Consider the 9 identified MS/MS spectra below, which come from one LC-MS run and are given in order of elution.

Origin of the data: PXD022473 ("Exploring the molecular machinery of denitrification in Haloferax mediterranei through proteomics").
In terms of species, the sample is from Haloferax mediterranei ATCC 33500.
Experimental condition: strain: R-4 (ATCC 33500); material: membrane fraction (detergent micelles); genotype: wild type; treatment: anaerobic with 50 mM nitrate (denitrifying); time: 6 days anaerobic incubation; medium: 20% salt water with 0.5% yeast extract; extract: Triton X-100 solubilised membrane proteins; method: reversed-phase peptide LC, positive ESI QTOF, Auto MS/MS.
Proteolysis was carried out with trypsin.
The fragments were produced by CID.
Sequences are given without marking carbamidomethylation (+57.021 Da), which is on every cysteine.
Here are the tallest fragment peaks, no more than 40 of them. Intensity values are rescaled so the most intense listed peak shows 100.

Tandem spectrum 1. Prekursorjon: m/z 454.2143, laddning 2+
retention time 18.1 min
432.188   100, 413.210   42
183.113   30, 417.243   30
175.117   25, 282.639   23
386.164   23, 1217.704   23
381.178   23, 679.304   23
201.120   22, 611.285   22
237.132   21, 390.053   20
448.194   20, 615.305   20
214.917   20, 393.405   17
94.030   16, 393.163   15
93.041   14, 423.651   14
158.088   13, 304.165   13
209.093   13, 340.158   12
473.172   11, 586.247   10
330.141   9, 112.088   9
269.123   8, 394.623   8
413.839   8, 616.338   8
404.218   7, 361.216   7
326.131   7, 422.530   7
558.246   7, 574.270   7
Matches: {"EVDM[Oxidation]LER": "99%"}
Chemical formula: C36H62N10O15S
Monoisotopic mass: 906.4117 Da
Fragment annotation:
y1-NH3+: 158.09
y1+: 175.12
a2+: 201.12
y4++: 282.64
y2+: 304.17
b3-H2O+: 326.13
y5++: 340.16
y6-NH3++: 381.18
y3+: 417.24
b4-H2O+: 473.17
b5-H2O+: 586.25
y5-CH4SO+: 615.31
y5+: 679.30

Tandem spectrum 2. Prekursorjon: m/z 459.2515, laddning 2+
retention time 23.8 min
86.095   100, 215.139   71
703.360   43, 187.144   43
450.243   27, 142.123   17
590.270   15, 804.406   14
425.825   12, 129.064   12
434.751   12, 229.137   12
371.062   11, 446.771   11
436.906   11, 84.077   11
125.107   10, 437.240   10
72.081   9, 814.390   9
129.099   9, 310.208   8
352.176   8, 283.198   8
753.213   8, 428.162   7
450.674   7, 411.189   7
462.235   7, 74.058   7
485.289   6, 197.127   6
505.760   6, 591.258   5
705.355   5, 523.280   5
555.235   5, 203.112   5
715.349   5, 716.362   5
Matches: {"LTLEQGEK": "90%"}
Chemical formula: C39H68N10O15
Monoisotopic mass: 916.4866 Da
Fragment annotation:
imm(L/I): 86.10
a2+: 187.14
b2-H2O+: 197.13
b2+: 215.14
b3-H2O+: 310.21
prec-H2O++: 450.24
y5+: 590.27
y6+: 703.36
y7+: 804.41

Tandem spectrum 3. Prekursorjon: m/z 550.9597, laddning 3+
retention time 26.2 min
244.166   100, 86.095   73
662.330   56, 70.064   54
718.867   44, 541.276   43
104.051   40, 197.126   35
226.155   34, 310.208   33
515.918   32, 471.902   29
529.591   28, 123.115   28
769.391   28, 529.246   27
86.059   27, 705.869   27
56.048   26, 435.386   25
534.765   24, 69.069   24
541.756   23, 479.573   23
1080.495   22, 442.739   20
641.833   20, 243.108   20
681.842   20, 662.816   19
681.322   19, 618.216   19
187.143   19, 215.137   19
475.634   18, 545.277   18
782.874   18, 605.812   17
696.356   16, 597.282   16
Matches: {"LTINQSNPGPNRDPK": "90%"}
Chemical formula: C69H115N23O24
Monoisotopic mass: 1649.8485 Da
Fragment annotation:
imm(P): 70.06
imm(L/I): 86.10
a2+: 187.14
b2-H2O+: 197.13
b2+: 215.14
y2-H2O+: 226.16
internal NQ: 243.11
y2+: 244.17
b3-H2O+: 310.21
y10++: 541.28
prec-NH3+++: 545.28
y12++: 662.33
y13++: 718.87
y14++: 769.39

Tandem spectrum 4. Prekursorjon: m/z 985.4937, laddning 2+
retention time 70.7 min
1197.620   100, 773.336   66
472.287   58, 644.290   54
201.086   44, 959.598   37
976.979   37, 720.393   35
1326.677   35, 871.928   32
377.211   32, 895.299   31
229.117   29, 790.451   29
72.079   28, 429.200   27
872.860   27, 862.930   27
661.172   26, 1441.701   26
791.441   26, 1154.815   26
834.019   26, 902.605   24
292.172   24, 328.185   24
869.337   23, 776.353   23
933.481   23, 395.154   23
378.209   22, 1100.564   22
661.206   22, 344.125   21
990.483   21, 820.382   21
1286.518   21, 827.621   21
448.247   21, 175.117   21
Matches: {"VEAETNEPFYASLAATTR": "90%"}
Chemical formula: C86H132N22O31
Monoisotopic mass: 1968.9429 Da
Fragment annotation:
imm(V): 72.08
y1+: 175.12
internal EA: 201.09
b2+: 229.12
y3+: 377.21
b4+: 429.20
y4+: 448.25
b6+: 644.29
b7+: 773.34
y8+: 790.45
prec-NH3++: 976.98
y10+: 1100.56
y11+: 1197.62
y12+: 1326.68

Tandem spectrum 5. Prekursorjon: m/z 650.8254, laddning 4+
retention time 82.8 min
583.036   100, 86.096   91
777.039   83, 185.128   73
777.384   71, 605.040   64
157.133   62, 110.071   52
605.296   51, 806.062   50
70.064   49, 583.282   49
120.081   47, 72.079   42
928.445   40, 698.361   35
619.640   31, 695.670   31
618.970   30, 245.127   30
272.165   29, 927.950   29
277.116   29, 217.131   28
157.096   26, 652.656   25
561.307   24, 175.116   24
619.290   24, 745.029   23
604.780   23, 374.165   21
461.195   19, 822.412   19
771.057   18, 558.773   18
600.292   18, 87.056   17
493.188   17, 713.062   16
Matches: {"ALSPFETPDFDRQDALVHLASDR": "90%"}
Chemical formula: C114H174N32O38
Monoisotopic mass: 2599.2667 Da
Fragment annotation:
imm(P): 70.06
imm(V): 72.08
imm(L/I): 86.10
imm(H): 110.07
imm(F): 120.08
a2+: 157.13
y1+: 175.12
b2+: 185.13
internal PF: 245.13
b3+: 272.17
internal FE: 277.12
y5+: 561.31
y20++++: 583.04
y20++++ M+1: 583.28
y16+++: 618.97
y17+++: 652.66
y18+++: 695.67
y6+: 698.36
b21+++: 771.06
y20+++: 777.04
y21+++: 806.06
y16++: 927.95
y16++ M+1: 928.45

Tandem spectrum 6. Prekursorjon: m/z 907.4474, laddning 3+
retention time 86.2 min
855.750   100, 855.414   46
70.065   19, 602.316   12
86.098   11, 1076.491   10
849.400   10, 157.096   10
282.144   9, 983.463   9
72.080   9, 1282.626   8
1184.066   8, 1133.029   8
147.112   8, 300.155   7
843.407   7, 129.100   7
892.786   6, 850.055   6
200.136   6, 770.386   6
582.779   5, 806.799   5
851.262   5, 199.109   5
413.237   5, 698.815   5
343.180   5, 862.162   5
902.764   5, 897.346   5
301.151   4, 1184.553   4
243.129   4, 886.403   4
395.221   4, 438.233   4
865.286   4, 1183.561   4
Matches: {"GVPTTLWTYYHAGILDNTDPDTAAK": "90%"}
Chemical formula: C123H182N30O40
Monoisotopic mass: 2719.3130 Da
Fragment annotation:
imm(P): 70.07
imm(V): 72.08
imm(L/I): 86.10
a2+: 129.10
y1+: 147.11
b2+: 157.10
y2-H2O+: 200.14
internal PTT-H2O: 282.14
internal PTT: 300.16
internal PTTL: 413.24
b5-H2O+: 438.23
y6+: 602.32
y23+++: 855.41
y23+++ M+1: 855.75
y18++: 983.46
y19++: 1076.49
y20++: 1133.03
y21++: 1183.56
y21++ M+1: 1184.07
y23++: 1282.63

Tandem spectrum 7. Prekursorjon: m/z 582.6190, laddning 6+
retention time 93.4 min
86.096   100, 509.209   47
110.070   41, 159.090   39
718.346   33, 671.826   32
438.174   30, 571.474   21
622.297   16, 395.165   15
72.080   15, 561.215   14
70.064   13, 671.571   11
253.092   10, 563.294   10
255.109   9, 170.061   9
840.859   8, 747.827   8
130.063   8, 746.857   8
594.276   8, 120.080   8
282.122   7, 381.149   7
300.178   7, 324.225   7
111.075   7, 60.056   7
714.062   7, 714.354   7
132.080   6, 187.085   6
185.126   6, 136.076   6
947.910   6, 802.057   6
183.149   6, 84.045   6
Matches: {"HDQGALWGSHPILALDVWEHSYYHDYGPAR": "90%"}
Chemical formula: C161H220N44O45
Monoisotopic mass: 3489.6279 Da
Fragment annotation:
imm(P): 70.06
imm(V): 72.08
imm(E-H2O): 84.05
imm(L/I): 86.10
imm(H): 110.07
imm(H) M+1: 111.08
imm(Y): 136.08
imm(W): 159.09
b2+: 253.09
b5++: 255.11
internal PIL: 324.23
b3+: 381.15
b4+: 438.17
b5+: 509.21
y5+: 563.29
b6+: 622.30
y12++: 747.83
y13++: 840.86
y15++: 947.91

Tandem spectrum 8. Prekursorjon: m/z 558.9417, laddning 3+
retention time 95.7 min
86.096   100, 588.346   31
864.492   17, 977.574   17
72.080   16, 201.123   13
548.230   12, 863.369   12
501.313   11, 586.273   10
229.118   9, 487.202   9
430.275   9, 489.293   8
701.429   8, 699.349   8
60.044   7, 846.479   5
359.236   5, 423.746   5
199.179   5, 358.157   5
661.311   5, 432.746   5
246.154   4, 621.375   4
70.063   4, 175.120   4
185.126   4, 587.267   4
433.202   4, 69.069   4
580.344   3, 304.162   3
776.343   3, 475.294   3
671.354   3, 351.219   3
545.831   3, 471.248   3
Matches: {"DIEEVIISDLDEER": "99%"}
Chemical formula: C70H115N17O30
Monoisotopic mass: 1673.7996 Da
Fragment annotation:
imm(S): 60.04
imm(V): 72.08
imm(L/I): 86.10
y1+: 175.12
a2+: 201.12
b2+: 229.12
y2+: 304.16
b3+: 358.16
y3+: 433.20
b4+: 487.20
y4+: 548.23
b5+: 586.27
y5+: 661.31
a6+: 671.35
b6+: 699.35
y6+: 776.34
y7+: 863.37

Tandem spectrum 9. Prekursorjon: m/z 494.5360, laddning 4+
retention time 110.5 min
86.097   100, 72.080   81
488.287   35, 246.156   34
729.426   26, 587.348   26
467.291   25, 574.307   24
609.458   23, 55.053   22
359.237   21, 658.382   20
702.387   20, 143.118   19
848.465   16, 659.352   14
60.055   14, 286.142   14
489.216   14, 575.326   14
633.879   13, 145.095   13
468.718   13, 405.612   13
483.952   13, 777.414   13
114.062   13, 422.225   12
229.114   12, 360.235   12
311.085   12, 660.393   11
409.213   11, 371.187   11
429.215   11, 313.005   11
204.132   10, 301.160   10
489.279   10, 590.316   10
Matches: {"TPHGTLLGALADVAAVELAR": "90%"}
Chemical formula: C87H147N25O27
Monoisotopic mass: 1974.0898 Da
Fragment annotation:
imm(V): 72.08
imm(L/I): 86.10
y2+: 246.16
y3+: 359.24
y4+: 488.29
b12++: 574.31
y5+: 587.35
y6+: 658.38
b14++: 659.35
b7-H2O+: 702.39
y7+: 729.43
b8+: 777.41
b9+: 848.47